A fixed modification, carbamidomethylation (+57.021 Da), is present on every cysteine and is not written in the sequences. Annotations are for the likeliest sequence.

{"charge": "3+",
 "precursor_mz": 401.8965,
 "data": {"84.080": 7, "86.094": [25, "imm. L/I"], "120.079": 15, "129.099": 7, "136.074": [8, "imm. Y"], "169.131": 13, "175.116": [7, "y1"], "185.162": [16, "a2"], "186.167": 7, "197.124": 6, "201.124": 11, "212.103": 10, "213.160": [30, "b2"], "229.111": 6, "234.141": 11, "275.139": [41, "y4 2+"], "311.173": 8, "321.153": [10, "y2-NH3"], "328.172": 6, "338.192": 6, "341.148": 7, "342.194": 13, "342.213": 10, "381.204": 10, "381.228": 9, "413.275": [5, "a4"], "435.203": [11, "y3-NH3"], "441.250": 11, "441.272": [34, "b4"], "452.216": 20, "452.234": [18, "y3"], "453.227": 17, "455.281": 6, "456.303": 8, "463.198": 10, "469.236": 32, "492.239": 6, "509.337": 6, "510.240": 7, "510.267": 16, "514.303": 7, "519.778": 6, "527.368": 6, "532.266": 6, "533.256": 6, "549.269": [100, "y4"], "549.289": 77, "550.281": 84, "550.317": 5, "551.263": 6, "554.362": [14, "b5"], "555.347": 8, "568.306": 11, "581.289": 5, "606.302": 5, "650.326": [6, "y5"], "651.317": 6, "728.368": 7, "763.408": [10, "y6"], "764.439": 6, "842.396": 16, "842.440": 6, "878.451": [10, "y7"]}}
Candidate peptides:
1. VILDLTPNYR (confidence 0.99)
Modified residues: none | Elemental formula: C55H90N14O16 | Monoisotopic mass: 1202.6659 Da | Backbone bonds with an ion: 7 of 9 | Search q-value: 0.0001 | Species: Homo sapiens

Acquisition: The sample under study is from Homo sapiens. Experimental condition: material: induced pluripotent stem cells; strain: 32R1-P32. Digestion: trypsin. The instrument was TripleTOF 5600.